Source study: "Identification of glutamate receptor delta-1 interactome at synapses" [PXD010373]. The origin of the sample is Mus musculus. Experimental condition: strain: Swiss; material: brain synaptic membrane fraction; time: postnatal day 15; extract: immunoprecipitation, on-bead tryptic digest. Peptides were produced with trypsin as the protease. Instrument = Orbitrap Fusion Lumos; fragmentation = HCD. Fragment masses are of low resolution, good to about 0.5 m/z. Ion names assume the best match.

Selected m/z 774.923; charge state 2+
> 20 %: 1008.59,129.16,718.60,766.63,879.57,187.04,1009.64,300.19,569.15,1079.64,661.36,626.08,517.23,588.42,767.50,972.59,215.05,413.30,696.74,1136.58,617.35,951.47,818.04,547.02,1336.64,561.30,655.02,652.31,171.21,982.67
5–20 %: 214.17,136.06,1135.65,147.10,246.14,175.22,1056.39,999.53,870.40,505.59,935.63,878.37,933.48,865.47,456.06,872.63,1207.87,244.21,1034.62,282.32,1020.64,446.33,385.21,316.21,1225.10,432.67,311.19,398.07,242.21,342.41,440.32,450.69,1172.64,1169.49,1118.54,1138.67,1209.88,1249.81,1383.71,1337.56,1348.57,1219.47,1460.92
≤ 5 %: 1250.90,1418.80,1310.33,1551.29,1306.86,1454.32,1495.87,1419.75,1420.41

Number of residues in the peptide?
Peptide length = 14 residues.

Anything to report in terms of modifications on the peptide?
None.

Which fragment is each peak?
y9	1008.59
y13++	718.60
y8	879.57
y9 iso1	1009.64
b3	300.19
y10++	569.15
y5	517.23
y6	588.42
b4	413.30
y10	1136.58
b6-H2O or b12++	652.31
b2	171.21
Imm-Y	136.06
y2	246.14
y1	175.22
b3-H2O	282.32
y4	446.33
a4	385.21
y8++	440.32
b11-H2O	1172.64
y10-H2O	1118.54
y11	1249.81
y11 iso1	1250.90
y13-NH3	1418.80
y13-NH3 iso1	1419.75

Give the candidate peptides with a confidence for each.
LGELKEQYAASLAR
Conf.: very high, 99%
Not ruled out: none

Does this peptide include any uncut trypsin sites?
missed=1; after K5.

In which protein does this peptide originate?
Microtubule-actin cross-linking factor 1, isoforms 1/2/3/4 (Macf1, Q9QXZ0), residues 3818 to 3831.